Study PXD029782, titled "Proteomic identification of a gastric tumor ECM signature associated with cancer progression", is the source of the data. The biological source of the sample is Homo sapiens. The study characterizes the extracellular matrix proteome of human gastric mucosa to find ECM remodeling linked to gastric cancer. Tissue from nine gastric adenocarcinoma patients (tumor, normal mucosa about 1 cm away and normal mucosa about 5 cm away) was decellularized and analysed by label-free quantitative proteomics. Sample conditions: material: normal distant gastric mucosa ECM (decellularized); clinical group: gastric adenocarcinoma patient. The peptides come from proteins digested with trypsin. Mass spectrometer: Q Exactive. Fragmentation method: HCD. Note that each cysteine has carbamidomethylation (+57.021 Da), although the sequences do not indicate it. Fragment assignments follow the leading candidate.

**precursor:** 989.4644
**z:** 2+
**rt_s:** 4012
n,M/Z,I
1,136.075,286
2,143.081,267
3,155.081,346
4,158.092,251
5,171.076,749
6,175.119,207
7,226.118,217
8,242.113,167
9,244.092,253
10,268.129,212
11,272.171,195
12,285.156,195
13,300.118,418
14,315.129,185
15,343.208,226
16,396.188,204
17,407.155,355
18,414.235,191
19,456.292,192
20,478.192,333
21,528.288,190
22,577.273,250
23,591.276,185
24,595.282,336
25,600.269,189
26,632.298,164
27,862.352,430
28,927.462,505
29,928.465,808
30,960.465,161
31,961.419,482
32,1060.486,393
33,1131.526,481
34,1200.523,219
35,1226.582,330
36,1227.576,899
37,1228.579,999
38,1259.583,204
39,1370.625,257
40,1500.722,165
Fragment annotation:
| m/z | ion |
|---|---|
| 632.298 | y6 |
| 862.352 | y8 +DD |
| 961.419 | y9 +V |
| 1060.486 | y10 +V |
| 1131.526 | y11 +A |
| 1259.583 | y12 +Q |
| 1500.722 | y14 +LQ |
| 407.155 | b3 +YDQ |
| 478.192 | b4 +A |
| 591.276 | b5 +L |
| 1370.625 | y13-NH3 |
| 315.129 | internal-DQA |
| 136.075 | immonium Y |
Top hit: YDQALQQAVVDDDANNAK [secure, 99%]
Modified residues: none
Intensity explained: 30%
Protein: CD81 antigen (CD81, P60033)
Protein's organism: Homo sapiens
Peptide ends: one end was not made by the enzyme